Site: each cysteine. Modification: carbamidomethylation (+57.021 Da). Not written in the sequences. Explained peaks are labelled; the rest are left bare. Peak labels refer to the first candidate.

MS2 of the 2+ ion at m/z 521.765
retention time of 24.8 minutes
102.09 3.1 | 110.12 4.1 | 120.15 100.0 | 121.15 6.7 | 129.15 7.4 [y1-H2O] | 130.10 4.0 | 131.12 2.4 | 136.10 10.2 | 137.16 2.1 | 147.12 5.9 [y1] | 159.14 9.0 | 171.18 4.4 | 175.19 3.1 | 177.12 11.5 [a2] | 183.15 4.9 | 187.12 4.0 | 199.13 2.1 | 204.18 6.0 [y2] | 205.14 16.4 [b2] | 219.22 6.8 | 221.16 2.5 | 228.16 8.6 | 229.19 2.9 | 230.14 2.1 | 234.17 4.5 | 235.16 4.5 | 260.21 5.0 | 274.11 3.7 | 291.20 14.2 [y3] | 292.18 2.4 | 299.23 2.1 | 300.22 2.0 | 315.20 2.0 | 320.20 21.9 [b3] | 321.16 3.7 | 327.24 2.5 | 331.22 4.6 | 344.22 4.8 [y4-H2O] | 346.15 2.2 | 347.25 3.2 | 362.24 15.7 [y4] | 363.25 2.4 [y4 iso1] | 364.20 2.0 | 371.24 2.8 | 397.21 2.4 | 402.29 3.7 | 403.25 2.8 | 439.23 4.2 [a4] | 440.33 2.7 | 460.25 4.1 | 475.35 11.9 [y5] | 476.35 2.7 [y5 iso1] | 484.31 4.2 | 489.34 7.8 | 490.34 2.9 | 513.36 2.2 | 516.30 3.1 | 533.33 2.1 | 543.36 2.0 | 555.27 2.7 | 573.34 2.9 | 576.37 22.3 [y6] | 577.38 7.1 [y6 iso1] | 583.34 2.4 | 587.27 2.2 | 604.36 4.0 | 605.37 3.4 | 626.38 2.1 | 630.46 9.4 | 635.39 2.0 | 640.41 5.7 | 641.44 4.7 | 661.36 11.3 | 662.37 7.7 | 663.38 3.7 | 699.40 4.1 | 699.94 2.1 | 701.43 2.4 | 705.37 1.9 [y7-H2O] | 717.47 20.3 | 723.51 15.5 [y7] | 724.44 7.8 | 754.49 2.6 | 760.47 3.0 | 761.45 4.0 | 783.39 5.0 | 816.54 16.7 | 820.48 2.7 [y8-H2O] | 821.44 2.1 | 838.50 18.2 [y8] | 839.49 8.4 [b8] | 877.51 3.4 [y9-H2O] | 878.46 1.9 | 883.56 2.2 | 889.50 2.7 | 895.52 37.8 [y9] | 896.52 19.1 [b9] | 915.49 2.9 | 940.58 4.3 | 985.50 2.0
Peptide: FGDFTLASGK, confident, 99%
Mods: none
Elemental formula: C48H71N11O15
Monoisotopic mass: 1041.5131 Da
Matched intensity: 38%
Bonds covered: 9 of 9
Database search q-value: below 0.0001
Protein: Orotate phosphoribosyltransferase (pyrE, A9A401)
Observed mass: 1041.515 Da

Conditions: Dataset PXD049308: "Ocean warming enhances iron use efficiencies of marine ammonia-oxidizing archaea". Species: Nitrosopumilus maritimus SCM1. The sample: strain: SCM1; material: whole cells; medium: trace metal clean medium with 1 mM ammonia. Digestion: trypsin. Data were collected on Orbitrap Fusion. Fragments were measured at unit resolution, so match them within 0.5 m/z.